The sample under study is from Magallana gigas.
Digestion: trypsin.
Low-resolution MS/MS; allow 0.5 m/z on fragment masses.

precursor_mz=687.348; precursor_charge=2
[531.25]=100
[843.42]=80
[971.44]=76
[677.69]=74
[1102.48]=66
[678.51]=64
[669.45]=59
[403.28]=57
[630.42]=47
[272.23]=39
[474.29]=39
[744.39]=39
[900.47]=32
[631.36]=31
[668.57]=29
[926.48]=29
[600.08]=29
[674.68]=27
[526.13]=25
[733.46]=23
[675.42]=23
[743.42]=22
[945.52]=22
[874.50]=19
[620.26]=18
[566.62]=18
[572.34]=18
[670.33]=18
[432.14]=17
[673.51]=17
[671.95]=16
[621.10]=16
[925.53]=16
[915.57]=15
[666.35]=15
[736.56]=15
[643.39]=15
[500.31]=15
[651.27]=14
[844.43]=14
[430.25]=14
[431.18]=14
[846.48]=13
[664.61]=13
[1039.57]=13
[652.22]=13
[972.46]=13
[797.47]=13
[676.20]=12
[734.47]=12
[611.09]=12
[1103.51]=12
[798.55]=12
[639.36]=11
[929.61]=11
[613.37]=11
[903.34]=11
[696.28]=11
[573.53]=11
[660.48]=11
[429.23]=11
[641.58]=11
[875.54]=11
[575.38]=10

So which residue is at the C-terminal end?
Arginine, i.e. R.

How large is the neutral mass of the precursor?
Multiplying (m/z − 1.00728) by 2 gives a neutral mass of 1372.681 Da.

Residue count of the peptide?
Length: 13 residues.

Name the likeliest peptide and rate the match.
1) DVDVAMLVGAMPR	0.99

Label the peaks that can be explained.
y2 272.23, y3 403.28, b4 429.23, y4 474.29, b5 500.31, y5 531.25, y6-NH3 or b6-H2O 613.37, y6 630.42, y7 743.42, b7 744.39, b8 843.42, b8 iso1 844.43, y8 874.50, y8 iso1 875.54, b9 900.47, y9 945.52, b10 971.44, b10 iso1 972.46, b11 1102.48, b11 iso1 1103.51

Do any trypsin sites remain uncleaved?
None.

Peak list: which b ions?
b4, b5, b7, b8, b9, b10 and b11.

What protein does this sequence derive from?
Malate dehydrogenase (CGI_10015642, K1PU26), residues 78 to 90 (other genes whose proteins hold it: 1).

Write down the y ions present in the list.
y2, y3, y4, y5, y6, y7, y8 and y9.